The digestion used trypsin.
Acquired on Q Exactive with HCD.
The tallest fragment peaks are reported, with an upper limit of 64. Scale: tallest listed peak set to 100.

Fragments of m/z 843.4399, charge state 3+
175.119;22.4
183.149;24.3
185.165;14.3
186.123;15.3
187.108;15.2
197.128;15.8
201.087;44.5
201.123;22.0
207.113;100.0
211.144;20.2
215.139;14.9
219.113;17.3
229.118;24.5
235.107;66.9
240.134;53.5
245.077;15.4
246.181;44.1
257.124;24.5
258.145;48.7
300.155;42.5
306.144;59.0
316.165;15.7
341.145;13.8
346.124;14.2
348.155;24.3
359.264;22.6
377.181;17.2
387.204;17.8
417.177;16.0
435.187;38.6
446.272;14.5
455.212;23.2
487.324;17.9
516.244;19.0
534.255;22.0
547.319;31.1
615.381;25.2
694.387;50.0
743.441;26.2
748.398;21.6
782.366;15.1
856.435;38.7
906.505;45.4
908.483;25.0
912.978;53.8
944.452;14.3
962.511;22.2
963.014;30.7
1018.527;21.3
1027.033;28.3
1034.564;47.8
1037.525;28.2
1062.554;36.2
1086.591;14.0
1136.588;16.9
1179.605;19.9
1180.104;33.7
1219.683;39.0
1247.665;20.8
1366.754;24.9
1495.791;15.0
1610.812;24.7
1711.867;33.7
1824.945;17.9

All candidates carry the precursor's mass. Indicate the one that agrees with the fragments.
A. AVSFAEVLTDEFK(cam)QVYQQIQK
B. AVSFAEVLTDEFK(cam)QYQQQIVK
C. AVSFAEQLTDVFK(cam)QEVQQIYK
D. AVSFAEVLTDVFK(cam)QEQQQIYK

Choice B, AVSFAEVLTDEFK(cam)QYQQQIVK. Counting the matched b and y ions gives 16 for A, 21 for B, 5 for C and 12 for D.

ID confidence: 90%
Marked peaks: internal SF-CO 207.11, internal SF 235.11, internal SFA 306.14, y14++ 912.98, b3-H2O+ 240.13, b3+ 258.15, y8+ 1034.56, y7+ 906.51, internal AE 201.09, y2+ 246.18, internal AEV 300.16, y9+ 1219.68, y13++ 856.44, internal SFAE 435.19, y17++ 1062.55, y19++ isotope 1180.10, y13+ 1711.87, y15++ isotope 963.01, y16++ 1027.03, y6+ 743.44, y5+ 615.38, y10+ 1366.75, y12+ 1610.81, internal QQ 257.12, internal EV 229.12, internal FAE 348.16, y3+ 359.26, y15++ 962.51, internal EV-CO 201.12, y11++ 748.40, y16-NH3++ 1018.53, y19++ 1179.61, y14+ 1824.95, y4+ 487.32, b4-H2O+ 387.20, internal FA 219.11, internal LT-H2O 197.13, internal DE 245.08, internal VS 187.11, y11+ 1495.79, internal LT 215.14, internal TDE 346.12